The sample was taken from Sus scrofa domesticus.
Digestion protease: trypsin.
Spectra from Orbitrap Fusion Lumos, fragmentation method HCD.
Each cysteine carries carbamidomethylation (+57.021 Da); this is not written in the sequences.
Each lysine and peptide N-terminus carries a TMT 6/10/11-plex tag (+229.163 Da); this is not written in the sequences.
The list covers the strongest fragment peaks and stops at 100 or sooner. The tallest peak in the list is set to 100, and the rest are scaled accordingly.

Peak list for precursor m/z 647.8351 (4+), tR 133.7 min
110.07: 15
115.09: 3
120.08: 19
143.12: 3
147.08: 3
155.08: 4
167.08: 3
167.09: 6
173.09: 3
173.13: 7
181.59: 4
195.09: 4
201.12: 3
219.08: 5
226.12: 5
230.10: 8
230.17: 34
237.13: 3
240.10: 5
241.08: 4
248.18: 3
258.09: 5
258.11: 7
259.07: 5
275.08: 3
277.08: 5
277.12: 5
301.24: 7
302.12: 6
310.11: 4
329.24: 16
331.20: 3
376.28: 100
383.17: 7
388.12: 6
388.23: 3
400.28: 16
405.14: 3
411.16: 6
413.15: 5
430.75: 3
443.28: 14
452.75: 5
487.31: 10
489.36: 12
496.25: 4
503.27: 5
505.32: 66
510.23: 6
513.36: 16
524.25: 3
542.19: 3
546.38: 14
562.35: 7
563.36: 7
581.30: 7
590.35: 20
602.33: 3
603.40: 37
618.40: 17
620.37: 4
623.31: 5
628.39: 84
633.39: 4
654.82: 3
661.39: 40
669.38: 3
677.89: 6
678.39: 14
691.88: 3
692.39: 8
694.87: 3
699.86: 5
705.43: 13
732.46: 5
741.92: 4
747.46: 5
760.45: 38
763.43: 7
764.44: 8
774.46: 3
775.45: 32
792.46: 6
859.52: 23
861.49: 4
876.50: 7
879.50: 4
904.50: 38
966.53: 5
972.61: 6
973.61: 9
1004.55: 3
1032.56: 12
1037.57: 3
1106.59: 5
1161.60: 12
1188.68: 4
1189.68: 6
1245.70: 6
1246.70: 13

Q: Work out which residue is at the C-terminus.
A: K, that is, lysine.

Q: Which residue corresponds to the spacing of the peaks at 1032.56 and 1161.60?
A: gap=129.04; residue=glutamate (E); residue mass=129.04

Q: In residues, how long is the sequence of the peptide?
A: 20 residues in total.

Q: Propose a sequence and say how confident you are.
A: {"VALDFEQEM(ox)ATAASSSSLEK": 0.99}

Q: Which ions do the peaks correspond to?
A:
120.08: Imm-F
155.08: int. AT-H2O
173.09: int. AT
173.13: int. SL-CO
201.12: int. SL
219.08: int. M(ox)A
230.17: tag ion
240.10: int. EQ-H2O
258.11: int. EQ
259.07: int. EM(ox)-H2O
277.08: int. EM(ox)
277.12: int. FE
301.24: a1
329.24: b1
376.28: y1
400.28: b2
405.14: int. QEM(ox)
487.31: y2-H2O
505.32: y2
513.36: b3
618.40: y3
628.39: b4
705.43: y4
747.46: a5
774.46: y5-H2O
775.45: b5
792.46: y5
861.49: y6-H2O
876.50: a6
879.50: y6
904.50: b6
966.53: y7
1004.55: a7
1032.56: b7
1037.57: y8
1161.60: b8